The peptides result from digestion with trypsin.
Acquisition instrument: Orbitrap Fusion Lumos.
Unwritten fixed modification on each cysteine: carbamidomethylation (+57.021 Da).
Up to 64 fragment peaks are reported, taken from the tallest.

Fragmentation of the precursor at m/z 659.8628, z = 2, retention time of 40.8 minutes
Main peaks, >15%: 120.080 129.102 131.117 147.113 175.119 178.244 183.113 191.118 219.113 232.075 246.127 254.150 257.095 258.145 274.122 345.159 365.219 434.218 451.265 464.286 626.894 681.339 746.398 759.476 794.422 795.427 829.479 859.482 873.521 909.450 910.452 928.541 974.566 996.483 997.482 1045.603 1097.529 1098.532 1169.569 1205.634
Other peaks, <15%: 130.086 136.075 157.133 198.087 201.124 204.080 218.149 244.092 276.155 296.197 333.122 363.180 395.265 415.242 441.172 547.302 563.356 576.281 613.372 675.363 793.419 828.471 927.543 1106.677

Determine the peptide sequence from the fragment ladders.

Precursor m/z 659.8628 at 2+ works out to 1317.711 Da neutral mass.

y series | from C-terminus | start H2O + H+ (19.018):
y1 147.113: +128.095 = K
y2 218.149: +71.036 = A
y3 365.219: +147.070 = F
y4 464.286: +99.067 = V
y5 563.356: +99.070 = V
y7 759.476: +196.120 = a gap (could be P + V, in either order)
y8 873.521: +114.045 = N
y9 974.566: +101.045 = T
y10 1045.603: +71.037 = A
y11 1205.634: +160.031 = C(+57.02)
How far from the last y ion to MH+? 113.08 = L/I

b fragments, read from the N-terminus, starting with one proton (1.007):
b2 274.122: +273.115 = a gap (could be C(+57.02) + L/I, or S + W, in either order)
b3 345.159: +71.037 = A

Putting the steps together: LCATN[gap 196.120]VVFAK. This is not a full sequence. L stands for leucine or isoleucine, which have the same mass.

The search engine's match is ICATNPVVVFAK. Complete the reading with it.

- PV: calculated 196.121, observed 196.120
The peptide's calculated mass is 1317.711 Da.

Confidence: very high, 99%
Fragment matches: y7 759.476, y10 1045.603, imm F 120.080, b2 274.122, y9 974.566, y1 147.113, y3 365.219, y4 464.286, y1-H2O 129.102, a2 246.127, y8 873.521, y11 1205.634, b3 345.159, y1-NH3 130.086, y2 218.149, y5 563.356, int(CAT) 333.122, int(PVVV) 395.265, int(PVV) 296.197, y2-NH3 201.124, int(PVVVFA) 613.372